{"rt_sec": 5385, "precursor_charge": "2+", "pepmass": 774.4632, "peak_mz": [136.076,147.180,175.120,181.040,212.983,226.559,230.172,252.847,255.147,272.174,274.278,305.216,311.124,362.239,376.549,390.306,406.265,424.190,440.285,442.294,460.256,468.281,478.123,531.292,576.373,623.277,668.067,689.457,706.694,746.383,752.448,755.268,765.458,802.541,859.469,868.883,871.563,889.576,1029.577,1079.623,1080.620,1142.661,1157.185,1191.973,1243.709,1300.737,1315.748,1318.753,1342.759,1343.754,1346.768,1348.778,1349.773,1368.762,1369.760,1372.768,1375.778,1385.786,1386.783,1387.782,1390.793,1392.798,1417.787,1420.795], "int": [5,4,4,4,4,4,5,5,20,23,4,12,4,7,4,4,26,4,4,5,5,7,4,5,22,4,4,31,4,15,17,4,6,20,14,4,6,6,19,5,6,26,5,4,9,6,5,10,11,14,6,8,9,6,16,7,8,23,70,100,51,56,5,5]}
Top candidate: (+304.21)-TLGIISQASTPR, probability 0.99
PTMs: a TMTpro tag on the N-terminus | Monoisotopic mass: 1546.9003 Da | Share of listed intensity explained: 32% | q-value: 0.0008 | Protein match: Dematin (Dmtn, Q9WV69) | Location: 105-116 | Neutral mass: 1546.912 Da | Stretches of unproven order: S9-T10
Fragment assignments:
y1+ 175.12
y2-NH3+ 255.15
y2+ 272.17
tag ion 305.22
b1+ 406.27
y4+ 460.26
y5+ 531.29
b3+ 576.37
b4+ 689.46
y7+ 746.38
p-H2O++ 765.46
b5+ 802.54
y8+ 859.47
b6-H2O+ 871.56
b6+ 889.58
y10+ 1029.58
y11+ 1142.66

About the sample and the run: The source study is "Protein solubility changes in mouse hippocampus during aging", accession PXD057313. Taxon: Mus musculus. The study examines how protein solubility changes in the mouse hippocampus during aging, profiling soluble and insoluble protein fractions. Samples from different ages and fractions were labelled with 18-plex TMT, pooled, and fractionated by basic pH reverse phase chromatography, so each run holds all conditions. Recorded for this sample: run type: fraction series; material: hippocampus; fraction: 9. Digest: trypsin. Instrument: Orbitrap Exploris 480; fragmentation: HCD.